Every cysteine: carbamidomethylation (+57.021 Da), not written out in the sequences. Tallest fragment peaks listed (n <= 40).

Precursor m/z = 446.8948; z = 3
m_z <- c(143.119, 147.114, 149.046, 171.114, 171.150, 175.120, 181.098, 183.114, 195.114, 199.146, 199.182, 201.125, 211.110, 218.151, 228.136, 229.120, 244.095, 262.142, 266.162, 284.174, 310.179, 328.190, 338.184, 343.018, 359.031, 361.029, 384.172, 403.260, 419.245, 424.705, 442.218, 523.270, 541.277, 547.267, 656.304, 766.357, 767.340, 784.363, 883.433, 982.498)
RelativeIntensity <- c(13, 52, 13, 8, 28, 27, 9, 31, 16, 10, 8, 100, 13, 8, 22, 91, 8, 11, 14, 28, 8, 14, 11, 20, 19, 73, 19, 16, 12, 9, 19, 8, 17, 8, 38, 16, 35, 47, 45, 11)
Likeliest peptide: GAVEVVQDEQHK
Posterior probability: 99%
PTMs: none
Molecular formula: C56H91N17O21
Error: +3.8 ppm
Intensity explained: 42%
Bonds covered: 8 of 11
Precursor neutral mass: 1337.663 Da
Peak annotations: 147.114 (y1) | 228.136 (b3) | 266.162 (y2-H2O) | 284.174 (y2) | 310.179 (internal VEV-H2O) | 328.190 (internal VEV) | 384.172 (y6-NH3++) | 442.218 (y7++) | 523.270 (y4-H2O) | 541.277 (y4) | 547.267 (y9-H2O++) | 656.304 (y5) | 766.357 (y6-H2O) | 767.340 (y6-NH3) | 784.363 (y6) | 883.433 (y7) | 982.498 (y8)

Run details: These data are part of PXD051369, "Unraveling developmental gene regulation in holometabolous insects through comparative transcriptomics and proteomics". This sample is of Bombyx mori origin. Experimental condition: material: whole animal; time: egg, freshly laid (white); stage: egg. Proteins were subjected to digestion with trypsin. Data were collected with HCD fragmentation on Orbitrap Exploris 480.